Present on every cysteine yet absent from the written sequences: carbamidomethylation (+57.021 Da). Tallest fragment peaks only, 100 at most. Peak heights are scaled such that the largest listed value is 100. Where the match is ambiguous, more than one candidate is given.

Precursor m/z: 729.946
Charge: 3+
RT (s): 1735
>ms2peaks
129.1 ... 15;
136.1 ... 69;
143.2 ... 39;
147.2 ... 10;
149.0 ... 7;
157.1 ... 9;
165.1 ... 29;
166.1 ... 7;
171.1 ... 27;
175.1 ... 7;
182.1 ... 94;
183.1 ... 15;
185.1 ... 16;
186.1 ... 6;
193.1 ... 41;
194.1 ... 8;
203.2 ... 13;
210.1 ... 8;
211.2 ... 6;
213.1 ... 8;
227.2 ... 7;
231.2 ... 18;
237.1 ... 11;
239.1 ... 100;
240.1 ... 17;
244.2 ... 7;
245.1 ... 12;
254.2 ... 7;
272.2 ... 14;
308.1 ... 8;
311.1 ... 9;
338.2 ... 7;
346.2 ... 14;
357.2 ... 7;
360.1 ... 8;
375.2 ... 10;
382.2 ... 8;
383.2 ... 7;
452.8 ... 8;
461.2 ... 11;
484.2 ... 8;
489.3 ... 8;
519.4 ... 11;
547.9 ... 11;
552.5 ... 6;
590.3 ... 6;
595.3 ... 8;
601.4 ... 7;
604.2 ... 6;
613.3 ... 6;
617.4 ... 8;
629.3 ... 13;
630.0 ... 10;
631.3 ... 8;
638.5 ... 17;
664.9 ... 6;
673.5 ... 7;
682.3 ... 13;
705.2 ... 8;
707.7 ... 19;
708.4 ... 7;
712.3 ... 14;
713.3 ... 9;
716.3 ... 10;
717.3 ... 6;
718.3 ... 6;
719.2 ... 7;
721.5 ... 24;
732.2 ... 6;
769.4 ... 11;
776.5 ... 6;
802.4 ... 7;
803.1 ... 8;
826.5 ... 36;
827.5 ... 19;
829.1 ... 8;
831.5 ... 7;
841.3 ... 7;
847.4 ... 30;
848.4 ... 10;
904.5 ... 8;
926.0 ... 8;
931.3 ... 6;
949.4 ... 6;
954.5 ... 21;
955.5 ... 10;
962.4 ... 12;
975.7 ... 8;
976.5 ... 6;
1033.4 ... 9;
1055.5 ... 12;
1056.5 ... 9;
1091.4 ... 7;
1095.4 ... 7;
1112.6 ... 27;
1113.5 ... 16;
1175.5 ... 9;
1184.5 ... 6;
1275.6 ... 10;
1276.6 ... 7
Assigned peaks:
ion	m/z
y2+	239.1
y1+	182.1
imm. Y	136.1
a2+	143.2
b2+	171.1
y8+	954.5
b3+	272.2
y8+ isotope	955.5
b16++	926.0
b6+	631.3
y3+	338.2
b3-H2O+	254.2
a3+	244.2
y10+	1184.5
Candidates, best first:
1. AVTEDDEDEDDDKEDEVGY 90%
Mods: none
Monoisotopic mass: 2186.8135 Da
Explained intensity: 31%
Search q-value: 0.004
Organism: Homo sapiens
Observed mass: 2186.816 Da
Residues the ladder does not order: A1-V2, E4-D6, E7-E9, D12-E16

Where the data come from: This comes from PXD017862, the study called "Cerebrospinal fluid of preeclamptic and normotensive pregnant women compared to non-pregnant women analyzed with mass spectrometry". The sample was taken from Homo sapiens. CSF (1 mL) taken before anesthetic administration, centrifuged within one hour, stored at -80 °C; label-free LC-MS/MS on an Orbitrap Fusion Lumos. Conditions of this sample: material: cerebrospinal fluid. Cleavage enzyme: trypsin. Precursors were fragmented using HCD; instrument: Orbitrap Fusion Lumos. Low-resolution MS/MS; allow 0.5 m/z on fragment masses.